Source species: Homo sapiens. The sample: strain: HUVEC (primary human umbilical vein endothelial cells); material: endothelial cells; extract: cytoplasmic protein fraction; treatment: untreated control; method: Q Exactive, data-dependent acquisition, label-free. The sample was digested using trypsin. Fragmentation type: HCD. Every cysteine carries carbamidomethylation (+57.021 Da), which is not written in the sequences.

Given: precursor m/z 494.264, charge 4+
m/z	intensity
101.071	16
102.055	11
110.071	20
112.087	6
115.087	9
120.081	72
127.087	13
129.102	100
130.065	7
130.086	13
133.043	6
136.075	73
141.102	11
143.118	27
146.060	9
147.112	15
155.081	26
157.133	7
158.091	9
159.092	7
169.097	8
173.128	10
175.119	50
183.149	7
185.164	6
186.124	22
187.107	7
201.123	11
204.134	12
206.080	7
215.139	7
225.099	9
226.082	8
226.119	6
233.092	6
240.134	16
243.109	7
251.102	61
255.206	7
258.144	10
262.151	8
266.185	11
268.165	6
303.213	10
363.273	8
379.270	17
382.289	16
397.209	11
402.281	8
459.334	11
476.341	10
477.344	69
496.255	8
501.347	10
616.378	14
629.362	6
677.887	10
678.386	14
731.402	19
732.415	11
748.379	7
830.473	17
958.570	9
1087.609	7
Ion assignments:
- 175.119: y(1)+ +R
- 303.213: y(2)+ +K
- 402.281: y(3)+ +V
- 501.347: y(4)+ +V
- 616.378: y(5)+ +D
- 731.402: y(6)+ +D
- 830.473: y(7)+ +V
- 958.570: y(8)+ +K
- 1087.609: y(9)+ +E
- 629.362: y(11)++ +GI
- 677.887: y(12)++ +P
- 158.091: y(1)-NH3+
- 251.102: a(2)+
- 268.165: int. PGI
- 397.209: int. PGIE
- 101.071: imm. Q
- 102.055: imm. E
- 112.087: imm. R-NH3
- 136.075: imm. Y
- 678.386: y(12)++ 13C
Best hit: DYQNVPGIEKVDDVVKR
Posterior probability: 0.99
Modified residues: none | Molecular formula: C86H140N24O29 | Calculated mass: 1973.0218 Da | Share of listed intensity explained: 35% | Backbone bonds with an ion: 11 of 16 | Protein: Small ribosomal subunit protein uS15m (MRPS15, P82914) | Organism: Homo sapiens